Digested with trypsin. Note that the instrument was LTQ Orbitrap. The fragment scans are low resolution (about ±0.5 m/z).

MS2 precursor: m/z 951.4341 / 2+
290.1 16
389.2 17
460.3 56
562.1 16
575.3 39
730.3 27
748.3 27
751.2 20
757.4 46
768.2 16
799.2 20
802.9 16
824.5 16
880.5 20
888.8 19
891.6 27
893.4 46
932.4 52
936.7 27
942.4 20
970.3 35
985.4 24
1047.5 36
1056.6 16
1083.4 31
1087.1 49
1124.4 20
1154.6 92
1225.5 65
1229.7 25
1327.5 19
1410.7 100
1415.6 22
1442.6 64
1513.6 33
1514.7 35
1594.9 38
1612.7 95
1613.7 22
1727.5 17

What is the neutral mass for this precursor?
The calculation (m/z − 1.00728) × 2 returns 1900.854 Da.

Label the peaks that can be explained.
m/z 290.1: y2 +DR
m/z 389.2: y3 +V
m/z 460.3: y4 +A
m/z 575.3: y5 +D
m/z 970.3: y8 +DS[+79.9663]L
m/z 1083.4: y9 +L
m/z 1154.6: y10 +A
m/z 1225.5: y11 +A
m/z 1410.7: y13 +GQ
m/z 799.2: y15^2 +SV
m/z 880.5: y16^2 +Y
m/z 748.3: b8
m/z 932.4: b10 +AL
m/z 1047.5: b11 +D
m/z 1327.5: b13 +S[+79.9663]L
m/z 1442.6: b14 +D
m/z 1513.6: b15 +A
m/z 1612.7: b16 +V
m/z 757.4: y7-98
m/z 985.4: y9-98
m/z 1056.6: y10-98
m/z 730.3: b8-18
m/z 1229.7: b13-98
m/z 1415.6: b15-98
m/z 1514.7: b16-98
m/z 942.4: parent-18^2
m/z 1613.7: b16 M+1

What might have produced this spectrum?
AAYSVGQAALDS[+79.9663]LDAVDR
How sure: confident

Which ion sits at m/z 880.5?
It is y16^2 at m/z 880.5: the last 16 residues (YSVGQAALDSLDAVDR), charge 2+.

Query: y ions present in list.
y2, y3, y4, y5, y8, y9, y10, y11, y13, y15 and y16.

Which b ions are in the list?
b8, b10, b11, b13, b14, b15 and b16.

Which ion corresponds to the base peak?
m/z 1410.7 is identified as y13, representing the last 13 residues (GQAALDSLDAVDR), charge 1+.